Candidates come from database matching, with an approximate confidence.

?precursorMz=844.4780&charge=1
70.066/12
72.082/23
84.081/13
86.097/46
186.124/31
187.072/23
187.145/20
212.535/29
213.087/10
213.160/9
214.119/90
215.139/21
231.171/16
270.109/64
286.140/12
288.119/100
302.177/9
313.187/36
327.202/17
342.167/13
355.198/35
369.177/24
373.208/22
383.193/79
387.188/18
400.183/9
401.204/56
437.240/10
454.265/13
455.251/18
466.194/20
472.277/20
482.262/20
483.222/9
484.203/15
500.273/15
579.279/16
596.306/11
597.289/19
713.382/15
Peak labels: 288.119 b3 | 214.119 int(VN) | 383.193 b4-H2O | 401.204 b4 | 86.097 imm L/I | 313.187 int(VNV) | 186.124 int(VN-CO) | 72.082 imm V | 187.072 b2 | 373.208 a4 | 215.139 int(TI) | 482.262 b5-H2O | 187.145 int(TI-CO) | 472.277 a5 | 597.289 b6-NH3 | 327.202 y3-H2O | 231.171 y2 | 500.273 b5 | 713.382 b7 | 596.306 b6-H2O | 213.160 y2-H2O
Possible sequences:
1. GETIVNVL (99%)
Formula: C37H65N9O13 | Theoretical neutral mass: 843.4702 Da | Precursor mass error: +0.6 ppm | Cleavages seen: 6 of 7 | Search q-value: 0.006 | Protein match: Disco-interacting protein 2 homolog B (DIP2B, Q9P265) | Residues: 552-559 | Protein's organism: Homo sapiens | Measured neutral mass: 843.471 Da | Residues the ladder does not order: G1-E2

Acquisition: Origin (species): Homo sapiens. The study examines how knocking out single genes of the HLA class I antigen processing and presentation machinery (B2M, TAP1, TAP2, TAPBP, IRF2, PDIA3, ERAP1, GANAB, SPPL3, CANX, CALR) in isogenic HAP1 cells changes the presented immunopeptidome compared with wild type cells. Three biological replicates per clone were immunoprecipitated for HLA-I peptides and measured by DDA and DIA, alongside shotgun proteomics. Sample conditions: strain: HAP1; material: cultured cells; extract: HLA class I immunopeptides (W6/32 immunoprecipitation). Data were acquired on peptides that had not been treated with a protease. Instrument: Q Exactive HF (fragmentation by HCD).